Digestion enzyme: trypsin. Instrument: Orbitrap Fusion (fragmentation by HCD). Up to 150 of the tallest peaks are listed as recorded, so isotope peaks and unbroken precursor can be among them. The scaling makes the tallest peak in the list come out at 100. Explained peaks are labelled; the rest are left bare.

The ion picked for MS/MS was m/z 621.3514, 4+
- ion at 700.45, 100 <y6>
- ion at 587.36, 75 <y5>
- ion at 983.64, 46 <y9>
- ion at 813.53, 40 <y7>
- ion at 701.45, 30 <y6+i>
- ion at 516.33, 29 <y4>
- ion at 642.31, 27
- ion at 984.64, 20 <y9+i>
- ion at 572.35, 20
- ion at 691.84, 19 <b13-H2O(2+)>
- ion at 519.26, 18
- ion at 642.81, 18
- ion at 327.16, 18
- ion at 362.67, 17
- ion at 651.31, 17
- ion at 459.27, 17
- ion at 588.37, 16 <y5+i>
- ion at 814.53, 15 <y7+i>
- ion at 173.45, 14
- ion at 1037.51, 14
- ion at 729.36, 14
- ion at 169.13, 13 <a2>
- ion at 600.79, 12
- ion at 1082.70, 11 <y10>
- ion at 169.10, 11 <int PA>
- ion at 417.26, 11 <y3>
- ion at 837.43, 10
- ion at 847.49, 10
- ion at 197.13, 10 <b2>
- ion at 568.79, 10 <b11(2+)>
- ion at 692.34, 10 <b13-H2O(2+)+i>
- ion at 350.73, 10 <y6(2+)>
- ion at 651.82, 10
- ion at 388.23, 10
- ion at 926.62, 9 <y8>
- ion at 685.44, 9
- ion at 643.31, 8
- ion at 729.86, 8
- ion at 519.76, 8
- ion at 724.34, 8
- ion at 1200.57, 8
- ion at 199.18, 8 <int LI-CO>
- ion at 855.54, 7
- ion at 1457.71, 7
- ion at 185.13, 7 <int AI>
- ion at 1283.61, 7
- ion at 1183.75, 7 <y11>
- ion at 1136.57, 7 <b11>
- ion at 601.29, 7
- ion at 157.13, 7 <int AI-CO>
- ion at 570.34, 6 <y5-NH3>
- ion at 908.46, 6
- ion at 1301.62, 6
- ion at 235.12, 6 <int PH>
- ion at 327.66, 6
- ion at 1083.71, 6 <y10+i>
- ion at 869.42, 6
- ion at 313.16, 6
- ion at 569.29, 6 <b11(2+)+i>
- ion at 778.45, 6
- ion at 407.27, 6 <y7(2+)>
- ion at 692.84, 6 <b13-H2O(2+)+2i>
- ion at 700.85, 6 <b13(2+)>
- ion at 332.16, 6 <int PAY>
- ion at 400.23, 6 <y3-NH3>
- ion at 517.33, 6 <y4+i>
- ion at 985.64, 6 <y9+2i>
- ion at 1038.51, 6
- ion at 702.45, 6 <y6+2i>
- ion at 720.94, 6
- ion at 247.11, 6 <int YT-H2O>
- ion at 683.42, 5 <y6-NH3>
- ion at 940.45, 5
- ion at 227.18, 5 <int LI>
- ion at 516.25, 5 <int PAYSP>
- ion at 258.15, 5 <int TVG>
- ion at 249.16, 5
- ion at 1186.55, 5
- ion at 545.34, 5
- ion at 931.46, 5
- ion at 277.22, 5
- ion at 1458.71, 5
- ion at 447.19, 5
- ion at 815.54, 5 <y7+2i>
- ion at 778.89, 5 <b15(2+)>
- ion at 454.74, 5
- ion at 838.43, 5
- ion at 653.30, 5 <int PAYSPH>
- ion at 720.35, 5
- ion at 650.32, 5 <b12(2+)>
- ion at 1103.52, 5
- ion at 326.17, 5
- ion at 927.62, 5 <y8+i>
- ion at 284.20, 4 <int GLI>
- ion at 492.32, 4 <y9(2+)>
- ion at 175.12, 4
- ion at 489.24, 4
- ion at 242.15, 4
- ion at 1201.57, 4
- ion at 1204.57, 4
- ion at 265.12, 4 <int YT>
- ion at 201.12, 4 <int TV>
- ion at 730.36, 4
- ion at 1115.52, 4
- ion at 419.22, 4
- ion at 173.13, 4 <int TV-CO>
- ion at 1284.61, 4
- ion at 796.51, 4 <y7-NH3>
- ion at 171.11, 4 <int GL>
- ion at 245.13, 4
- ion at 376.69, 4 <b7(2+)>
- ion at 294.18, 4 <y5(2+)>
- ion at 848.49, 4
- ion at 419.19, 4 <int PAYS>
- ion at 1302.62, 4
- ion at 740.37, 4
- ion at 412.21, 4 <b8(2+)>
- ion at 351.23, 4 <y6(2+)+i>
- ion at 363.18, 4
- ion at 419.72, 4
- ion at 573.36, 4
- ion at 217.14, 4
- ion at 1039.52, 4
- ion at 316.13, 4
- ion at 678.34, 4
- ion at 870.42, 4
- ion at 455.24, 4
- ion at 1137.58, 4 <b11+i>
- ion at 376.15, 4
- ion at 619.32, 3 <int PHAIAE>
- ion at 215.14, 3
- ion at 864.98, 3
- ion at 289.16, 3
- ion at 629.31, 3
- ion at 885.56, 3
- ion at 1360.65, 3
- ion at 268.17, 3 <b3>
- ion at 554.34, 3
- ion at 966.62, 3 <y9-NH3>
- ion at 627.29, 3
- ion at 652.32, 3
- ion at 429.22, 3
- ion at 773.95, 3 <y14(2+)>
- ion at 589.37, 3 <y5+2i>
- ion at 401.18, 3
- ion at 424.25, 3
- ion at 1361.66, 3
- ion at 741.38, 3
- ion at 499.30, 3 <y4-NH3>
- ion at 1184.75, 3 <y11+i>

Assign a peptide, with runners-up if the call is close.
VPAYSPHAIAEYTVGLILAVNRK (confidence 99%)

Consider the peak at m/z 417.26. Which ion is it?
The signal at m/z 417.26 is annotated y3: the last 3 residues (NRK), charge 1+.

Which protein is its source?
2-hydroxyacid dehydrogenase (DNF10_02680, A0A323TYM4), residues 99 to 121; the same sequence is also encoded elsewhere (other genes: 3).

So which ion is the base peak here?
At m/z 700.45: y6, corresponding to the last 6 residues (LAVNRK), charge 1+.